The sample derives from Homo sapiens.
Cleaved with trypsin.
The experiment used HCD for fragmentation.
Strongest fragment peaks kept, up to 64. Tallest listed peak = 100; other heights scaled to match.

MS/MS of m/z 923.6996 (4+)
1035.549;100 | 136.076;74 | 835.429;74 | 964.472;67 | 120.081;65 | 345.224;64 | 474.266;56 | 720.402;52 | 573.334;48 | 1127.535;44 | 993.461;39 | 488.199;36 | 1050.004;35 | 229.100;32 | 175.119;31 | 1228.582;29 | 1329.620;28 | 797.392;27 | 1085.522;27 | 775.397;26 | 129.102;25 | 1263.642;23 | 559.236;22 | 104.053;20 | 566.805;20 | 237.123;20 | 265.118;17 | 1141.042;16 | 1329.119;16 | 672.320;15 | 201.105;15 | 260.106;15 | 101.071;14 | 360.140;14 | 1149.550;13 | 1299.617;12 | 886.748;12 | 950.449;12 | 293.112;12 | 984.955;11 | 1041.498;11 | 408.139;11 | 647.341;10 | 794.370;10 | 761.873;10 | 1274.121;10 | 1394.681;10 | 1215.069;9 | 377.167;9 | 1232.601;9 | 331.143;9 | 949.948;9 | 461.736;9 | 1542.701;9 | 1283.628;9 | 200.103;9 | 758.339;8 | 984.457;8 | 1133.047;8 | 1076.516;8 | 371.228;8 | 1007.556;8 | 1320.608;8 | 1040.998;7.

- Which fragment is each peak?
  * 101.071 = imm. Q
* 104.053 = imm. M
* 120.081 = imm. F
* 136.076 = imm. Y
* 175.119 = y(1)
* 200.103 = int QA
* 201.105 = int PM-CO
* 229.100 = int PM
* 237.123 = int TY-CO
* 260.106 = int MQ
* 265.118 = int TY
* 293.112 = int YE
* 331.143 = int MQA
* 345.224 = y(3)
* 360.140 = int PMM
* 371.228 = b(3)
* 408.139 = int YED
* 461.736 = b(7)^2+
* 474.266 = y(4)
* 488.199 = int PMMQ
* 559.236 = int PMMQA
* 566.805 = b(9)^2+
* 573.334 = y(5)
* 647.341 = b(5)
* 672.320 = int PMMQAI
* 720.402 = y(6)
* 761.873 = b(12)^2+
* 775.397 = b(6)
* 797.392 = b(13)^2+
* 835.429 = y(7)
* 949.948 = y(16)^2+
* 950.449 = y(16)^2+ isotope
* 964.472 = y(8)
* 984.457 = y(17)-H2O^2+
* 984.955 = y(17)-NH3^2+
* 993.461 = y(17)^2+
* 1007.556 = a(8)
* 1035.549 = b(8)
* 1040.998 = y(18)-H2O^2+
* 1041.498 = y(18)-NH3^2+
* 1050.004 = y(18)^2+
* 1076.516 = y(19)-H2O^2+
* 1085.522 = y(19)^2+
* 1127.535 = y(9)
* 1133.047 = b(19)^2+
* 1141.042 = y(20)-NH3^2+
* 1149.550 = y(20)^2+
* 1215.069 = y(21)^2+
* 1228.582 = y(10)
* 1232.601 = b(21)^2+
* 1263.642 = b(10)
* 1274.121 = b(22)-H2O^2+
* 1299.617 = y(11)
* 1320.608 = y(23)-NH3^2+
* 1329.119 = y(23)^2+
* 1329.620 = y(23)^2+ isotope
* 1394.681 = b(11)
* 1542.701 = y(13)

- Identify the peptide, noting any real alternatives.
  KIEFEQFLPMMQAISNNKDQATYEDFVEGLR, probability 99%